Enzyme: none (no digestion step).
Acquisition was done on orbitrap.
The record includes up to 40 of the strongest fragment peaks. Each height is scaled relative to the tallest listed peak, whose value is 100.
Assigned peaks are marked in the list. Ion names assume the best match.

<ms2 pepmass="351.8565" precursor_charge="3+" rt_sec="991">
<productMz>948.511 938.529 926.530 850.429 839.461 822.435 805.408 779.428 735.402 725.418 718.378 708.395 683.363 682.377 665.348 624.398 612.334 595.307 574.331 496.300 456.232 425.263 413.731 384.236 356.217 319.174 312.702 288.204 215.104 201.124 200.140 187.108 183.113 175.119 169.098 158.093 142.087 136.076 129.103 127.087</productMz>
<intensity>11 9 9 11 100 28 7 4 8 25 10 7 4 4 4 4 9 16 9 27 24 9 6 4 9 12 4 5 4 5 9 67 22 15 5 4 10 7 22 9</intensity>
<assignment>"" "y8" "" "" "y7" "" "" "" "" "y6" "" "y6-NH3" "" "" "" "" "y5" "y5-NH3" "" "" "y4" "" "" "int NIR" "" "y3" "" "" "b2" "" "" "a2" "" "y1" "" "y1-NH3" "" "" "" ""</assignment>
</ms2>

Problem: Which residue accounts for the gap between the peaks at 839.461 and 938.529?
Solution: The distance between the peaks is 99.068, which fits the residue mass of valine (V), 99.068.

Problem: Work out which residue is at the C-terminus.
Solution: Arginine (R)

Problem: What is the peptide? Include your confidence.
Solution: DVNIRHSGR, probability 98%

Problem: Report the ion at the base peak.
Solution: For m/z 839.461, the assignment is y7: the last 7 residues (NIRHSGR), charge 1+.

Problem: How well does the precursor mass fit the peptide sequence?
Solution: From the calculated m/z, 351.8565, an error of +0.1 ppm follows.

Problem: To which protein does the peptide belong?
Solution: U1 small nuclear ribonucleoprotein 70 kDa (SNRNP70, P08621), residues 205 to 213.